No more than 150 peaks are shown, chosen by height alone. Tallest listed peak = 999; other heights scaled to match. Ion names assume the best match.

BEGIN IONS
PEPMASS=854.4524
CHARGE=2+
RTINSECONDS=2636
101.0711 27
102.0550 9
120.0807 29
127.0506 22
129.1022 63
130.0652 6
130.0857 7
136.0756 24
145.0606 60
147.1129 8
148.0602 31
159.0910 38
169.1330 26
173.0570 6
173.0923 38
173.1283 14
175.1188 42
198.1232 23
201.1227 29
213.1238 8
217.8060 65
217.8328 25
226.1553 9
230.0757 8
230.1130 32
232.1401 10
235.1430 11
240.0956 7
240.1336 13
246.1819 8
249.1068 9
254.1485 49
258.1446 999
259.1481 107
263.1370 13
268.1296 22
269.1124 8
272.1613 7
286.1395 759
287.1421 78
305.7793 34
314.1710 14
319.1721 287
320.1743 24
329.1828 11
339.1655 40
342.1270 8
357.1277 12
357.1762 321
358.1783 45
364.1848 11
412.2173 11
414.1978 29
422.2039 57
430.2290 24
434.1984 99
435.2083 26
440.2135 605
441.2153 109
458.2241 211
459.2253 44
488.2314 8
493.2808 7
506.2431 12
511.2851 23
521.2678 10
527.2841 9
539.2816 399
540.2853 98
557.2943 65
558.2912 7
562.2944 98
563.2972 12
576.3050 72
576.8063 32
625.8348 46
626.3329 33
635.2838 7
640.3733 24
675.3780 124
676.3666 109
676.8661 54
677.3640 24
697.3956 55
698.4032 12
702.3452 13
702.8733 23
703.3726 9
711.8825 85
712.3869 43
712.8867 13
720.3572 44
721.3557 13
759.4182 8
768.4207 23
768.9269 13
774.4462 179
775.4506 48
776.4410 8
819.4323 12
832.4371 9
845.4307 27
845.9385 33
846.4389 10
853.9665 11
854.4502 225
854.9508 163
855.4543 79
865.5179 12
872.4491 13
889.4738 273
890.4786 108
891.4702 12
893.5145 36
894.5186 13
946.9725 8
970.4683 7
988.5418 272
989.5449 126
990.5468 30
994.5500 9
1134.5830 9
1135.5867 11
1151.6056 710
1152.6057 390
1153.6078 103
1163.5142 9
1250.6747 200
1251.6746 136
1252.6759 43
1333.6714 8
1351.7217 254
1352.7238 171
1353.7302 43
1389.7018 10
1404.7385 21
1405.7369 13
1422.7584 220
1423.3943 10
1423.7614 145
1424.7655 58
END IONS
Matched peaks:
- 136.0756: imm. Y
- 145.0606: a1
- 173.0570: b1
- 173.0923: internal AT
- 173.1283: internal TV-CO
- 175.1188: y1
- 201.1227: internal TV
- 232.1401: y2
- 235.1430: internal VY-CO
- 254.1485: internal ATV-H2O
- 258.1446: a2
- 259.1481: a2 isotope
- 263.1370: internal VY
- 268.1296: b2-H2O
- 272.1613: internal ATV
- 286.1395: b2
- 287.1421: b2 isotope
- 314.1710: internal VDV
- 319.1721: y3
- 320.1743: y3 isotope
- 329.1828: a3
- 339.1655: b3-H2O
- 357.1762: b3
- 358.1783: b3 isotope
- 364.1848: internal TVY
- 430.2290: a4
- 434.1984: y4
- 440.2135: b4-H2O
- 441.2153: b4-H2O isotope
- 458.2241: b4
- 459.2253: b4 isotope
- 539.2816: b5-H2O
- 540.2853: b5-H2O isotope
- 557.2943: b5
- 562.2944: y5
- 563.2972: y5 isotope
- 576.3050: y10 2+
- 576.8063: y10 2+ isotope
- 625.8348: y11 2+
- 626.3329: y11 2+ isotope
- 675.3780: y6
- 676.3666: y12 2+
- 676.8661: y12 2+ isotope
- 677.3640: y12 2+ 2nd isotope
- 702.3452: b6-H2O
- 702.8733: y13-H2O 2+
- 703.3726: y13-H2O 2+ isotope
- 711.8825: y13 2+
- 712.3869: y13 2+ isotope
- 712.8867: y13 2+ 2nd isotope
- 720.3572: b6
- 721.3557: b6 isotope
- 759.4182: y14-H2O 2+
- 768.4207: y14 2+
- 768.9269: y14 2+ isotope
- 774.4462: y7
- 775.4506: y7 isotope
- 845.9385: p-NH3 2+
- 846.4389: p-NH3 2+ isotope
- 854.4502: p 2+
- 854.9508: p 2+ isotope
- 855.4543: p 2+ 2nd isotope
- 872.4491: y8-NH3
- 889.4738: y8
- 890.4786: y8 isotope
- 988.5418: y9
- 989.5449: y9 isotope
- 990.5468: y9 2nd isotope
- 1134.5830: y10-NH3
- 1135.5867: y10-NH3 isotope
- 1151.6056: y10
- 1152.6057: y10 isotope
- 1153.6078: y10 2nd isotope
- 1250.6747: y11
- 1251.6746: y11 isotope
- 1252.6759: y11 2nd isotope
- 1351.7217: y12
- 1352.7238: y12 isotope
- 1353.7302: y12 2nd isotope
- 1404.7385: y13-H2O
- 1405.7369: y13-H2O isotope
- 1422.7584: y13
- 1423.7614: y13 isotope
- 1424.7655: y13 2nd isotope
Best candidate: [Carbamidomethyl]-DLATVYVDVLKDSGR (possible) or D[Carbamidomethyl]LATVYVDVLKDSGR (unlikely)
From protein: Apolipoprotein A-I (APOA1, P02647)
Residues: 37-51
Organism: Homo sapiens
Neutral mass: 1706.890 Da

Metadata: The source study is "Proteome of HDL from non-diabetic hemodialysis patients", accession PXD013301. Sampled organism(s): Homo sapiens. Conditions of this sample: material: HDL from plasma; clinical group: healthy control (potential kidney donor). Proteins were proteolysed with trypsin. The instrument in this experiment was Q Exactive.